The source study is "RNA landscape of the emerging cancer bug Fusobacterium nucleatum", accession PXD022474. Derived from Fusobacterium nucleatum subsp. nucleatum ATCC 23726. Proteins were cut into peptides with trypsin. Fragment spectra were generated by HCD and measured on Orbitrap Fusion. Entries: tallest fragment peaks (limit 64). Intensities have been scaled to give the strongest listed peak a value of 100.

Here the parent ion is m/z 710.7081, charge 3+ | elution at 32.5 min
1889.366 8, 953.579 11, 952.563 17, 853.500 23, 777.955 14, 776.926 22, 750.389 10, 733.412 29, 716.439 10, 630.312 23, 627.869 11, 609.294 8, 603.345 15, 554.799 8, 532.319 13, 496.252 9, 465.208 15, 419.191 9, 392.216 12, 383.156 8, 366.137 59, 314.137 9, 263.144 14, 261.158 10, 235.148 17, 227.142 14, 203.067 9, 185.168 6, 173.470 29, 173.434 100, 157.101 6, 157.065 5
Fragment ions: b2 203.067; y2 261.158; internal PDT 314.137; b3 366.137; b4 465.208; y5 532.319; y6 603.345; y7 716.439; y14++ 733.412; y15++ 776.926; y8 853.500; y9 952.563
Peptide: SDYVISPDTSIVHIASALNK
Confidence in the match: 99%
Mods: none; Molecular formula: C94H152N24O32; Calculated mass: 2129.1004 Da; Precursor error: +0.9 ppm; Matched intensity: 41%; Bonds covered: 11 of 19; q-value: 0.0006; Protein: Heptosyltransferase (HMPREF0397_0426, D5RB41); Organism: Fusobacterium nucleatum; Precursor neutral mass: 2129.102 Da; Order not shown by the fragments: S1-D2, P7-I11, S16-L18, N19-K20